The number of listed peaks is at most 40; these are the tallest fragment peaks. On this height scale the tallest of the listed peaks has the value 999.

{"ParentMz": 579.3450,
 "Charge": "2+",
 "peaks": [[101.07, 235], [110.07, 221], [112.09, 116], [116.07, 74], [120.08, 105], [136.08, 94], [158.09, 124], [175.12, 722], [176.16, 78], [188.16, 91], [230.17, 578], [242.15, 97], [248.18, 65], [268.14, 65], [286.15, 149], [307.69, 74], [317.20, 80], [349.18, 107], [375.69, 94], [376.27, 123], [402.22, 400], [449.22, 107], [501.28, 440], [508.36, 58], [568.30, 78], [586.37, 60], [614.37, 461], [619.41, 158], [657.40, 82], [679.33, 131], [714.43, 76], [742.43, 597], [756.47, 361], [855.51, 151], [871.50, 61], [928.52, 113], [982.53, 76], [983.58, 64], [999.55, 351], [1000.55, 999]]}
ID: (+229.16)-GDVIQLQR, almost certain, 99%
PTMs: a TMT 6/10/11-plex tag on the N-terminus
Calculated monoisotopic mass: 1156.6767 Da
Mass error: -1.1 ppm
Share of listed intensity explained: 58%
Bonds covered: 7 of 7
From protein: tRNA synthetases class I (E and Q) anti-codon binding domain-containing protein (NEMVEDRAFT_v1g75104, A7T704)
Observed mass: 1156.675 Da
Residues whose order the peaks leave open: none
Labelled peaks:
175.12	y1
657.40	y5
756.47	y6
871.50	y7
402.22	b2
501.28	b3
614.37	b4
742.43	b5
855.51	b6
158.09	y1-NH3
286.15	y2-NH3
586.37	a4
714.43	a5
242.15	int(IQ)
101.07	imm Q
112.09	imm R-NH3
230.17	whole tag

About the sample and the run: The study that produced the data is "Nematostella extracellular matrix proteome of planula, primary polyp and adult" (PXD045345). The sample was prepared from Nematostella vectensis. Enzyme: trypsin. Instrument used: Q Exactive.